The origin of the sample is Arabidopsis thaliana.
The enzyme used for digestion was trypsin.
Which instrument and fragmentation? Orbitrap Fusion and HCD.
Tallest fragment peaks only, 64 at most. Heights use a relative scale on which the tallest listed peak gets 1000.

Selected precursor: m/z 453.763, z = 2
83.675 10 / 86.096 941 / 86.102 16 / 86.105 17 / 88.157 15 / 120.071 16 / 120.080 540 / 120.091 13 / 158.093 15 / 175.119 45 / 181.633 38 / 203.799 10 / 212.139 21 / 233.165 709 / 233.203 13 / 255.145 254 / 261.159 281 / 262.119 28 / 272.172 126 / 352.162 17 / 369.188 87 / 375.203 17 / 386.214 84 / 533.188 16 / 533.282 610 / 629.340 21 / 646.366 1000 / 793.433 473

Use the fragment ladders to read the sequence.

Precursor m/z 453.763 at 2+ works out to 905.511 Da neutral mass.

The y-ion series, read from the C-terminus, with a start of 19.018 (water plus a proton):
y1 175.119: +156.101 = R
y2 272.172: +97.053 = P
y3 386.214: +114.042 = N
y4 533.282: +147.068 = F
y5 646.366: +113.084 = L/I
y6 793.433: +147.067 = F
Remainder from the last y ion to MH+: 113.09 = L/I

The matching peptide is IFIFNPR; 905.512 Da is its calculated mass. Caveat: nothing in these steps tells L from I.

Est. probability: 99%
Peak assignments: immonium L/I (86.096); immonium F (120.080); y1-NH3 (158.093); y1 (175.119); a2 (233.165); y2-NH3 (255.145); b2 (261.159); int(FN) (262.119); y2 (272.172); y3-NH3 (369.188); int(IFN) (375.203); y3 (386.214); y4 (533.282); y5-NH3 (629.340); y5 (646.366); y6 (793.433)